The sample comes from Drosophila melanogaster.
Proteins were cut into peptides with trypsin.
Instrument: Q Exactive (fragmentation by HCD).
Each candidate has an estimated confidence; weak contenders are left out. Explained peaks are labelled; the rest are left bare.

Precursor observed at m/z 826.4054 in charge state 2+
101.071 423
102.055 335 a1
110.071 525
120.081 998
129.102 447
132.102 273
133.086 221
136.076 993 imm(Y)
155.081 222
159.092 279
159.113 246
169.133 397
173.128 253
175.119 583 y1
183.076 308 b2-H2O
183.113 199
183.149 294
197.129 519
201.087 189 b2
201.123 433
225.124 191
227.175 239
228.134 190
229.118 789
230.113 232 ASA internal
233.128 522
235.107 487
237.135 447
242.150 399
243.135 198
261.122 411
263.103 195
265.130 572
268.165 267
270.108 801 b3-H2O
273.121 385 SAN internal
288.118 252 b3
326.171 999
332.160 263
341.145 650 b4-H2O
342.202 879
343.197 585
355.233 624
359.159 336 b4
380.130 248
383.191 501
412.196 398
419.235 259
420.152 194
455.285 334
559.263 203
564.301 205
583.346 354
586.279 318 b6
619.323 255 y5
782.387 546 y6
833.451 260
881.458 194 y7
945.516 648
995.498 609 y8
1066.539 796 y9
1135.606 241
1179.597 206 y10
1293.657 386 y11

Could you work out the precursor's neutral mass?
Multiplying (m/z − 1.00728) by 2 gives a neutral mass of 1650.796 Da.

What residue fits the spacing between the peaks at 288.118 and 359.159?
That is a gap of 71.041, so it matches alanine (A) (residue mass 71.037).

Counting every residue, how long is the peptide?
The peptide is 15 residues long.

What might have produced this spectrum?
(ac)-SASANLANVYAELMR, probability 99%

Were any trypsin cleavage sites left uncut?
Zero missed sites.

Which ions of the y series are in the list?
y1, y5, y6, y7, y8, y9, y10 and y11.

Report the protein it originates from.
Protein zwilch (Zwilch, Q9VA00), residues 2 to 16; number of other genes with the same peptide: 1.

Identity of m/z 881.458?
mz=881.458; ion=y7; description=the last 7 residues (VYAELMR), charge 1+